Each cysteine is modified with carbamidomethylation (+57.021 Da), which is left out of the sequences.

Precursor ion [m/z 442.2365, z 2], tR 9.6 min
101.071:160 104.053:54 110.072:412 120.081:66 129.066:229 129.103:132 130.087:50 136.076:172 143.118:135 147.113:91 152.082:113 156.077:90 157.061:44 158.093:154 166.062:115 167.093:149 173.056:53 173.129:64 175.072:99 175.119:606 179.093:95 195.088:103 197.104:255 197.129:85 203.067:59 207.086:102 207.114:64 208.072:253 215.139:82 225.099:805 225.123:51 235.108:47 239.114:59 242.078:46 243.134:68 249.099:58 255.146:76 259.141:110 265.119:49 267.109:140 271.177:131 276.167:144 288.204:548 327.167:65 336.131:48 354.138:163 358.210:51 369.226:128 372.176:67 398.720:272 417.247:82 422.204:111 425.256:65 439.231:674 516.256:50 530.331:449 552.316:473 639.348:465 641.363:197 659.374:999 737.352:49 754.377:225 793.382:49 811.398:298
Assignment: SHELEIR [near certain]
Molecular formula: C37H62N12O13 | Calculated mass: 882.4559 Da | Error: +2.8 ppm | Cleavages seen: 6 of 6 | Stretches of unproven order: none
Matched peaks:
659.37,y5
225.10,b2
175.12,y1
288.20,y2
530.33,y4
110.07,imm. H
398.72,y6^2+
197.10,a2
641.36,y5-18
354.14,b3
158.09,y1-17
267.11,int HE
271.18,y2-17
207.09,b2-18
215.14,int EL-28
417.25,y3
243.13,int EL
372.18,int ELE
239.11,int HE-28
249.10,int HE-18
225.12,int EL-18
336.13,b3-18

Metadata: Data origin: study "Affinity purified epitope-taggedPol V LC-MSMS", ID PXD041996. Sample source (organism): Arabidopsis thaliana. Recorded for this sample: strain: T87 cell line; material: cultured cells; genotype: stably expressing 3xFLAG-10xHis-NRPE1 and GFP; extract: anti-FLAG affinity purified Pol V complex; medium: JPL3 medium. The digestion used trypsin. Instrument: Q Exactive, HCD.